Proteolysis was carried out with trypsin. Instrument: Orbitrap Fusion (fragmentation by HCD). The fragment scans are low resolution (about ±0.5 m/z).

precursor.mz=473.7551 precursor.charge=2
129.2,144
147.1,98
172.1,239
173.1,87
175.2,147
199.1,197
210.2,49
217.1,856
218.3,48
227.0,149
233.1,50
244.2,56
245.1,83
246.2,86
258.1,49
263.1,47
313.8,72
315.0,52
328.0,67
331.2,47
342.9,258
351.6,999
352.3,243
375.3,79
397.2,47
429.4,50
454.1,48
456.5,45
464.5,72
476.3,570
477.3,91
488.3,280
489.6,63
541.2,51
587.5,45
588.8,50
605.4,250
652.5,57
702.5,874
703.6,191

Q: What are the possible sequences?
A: MLPETSLR
How sure: secure, 98%

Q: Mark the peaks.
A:
ion	m/z
y1+	175.2
a2+	217.1
b2+	245.1
y6-H2O++	342.9
y6++	351.6
y3+	375.3
y4+	476.3
y4+ isotope	477.3
y5-H2O+	587.5
y5+	605.4
y6+	702.5
y6+ isotope	703.6

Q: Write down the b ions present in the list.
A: b2.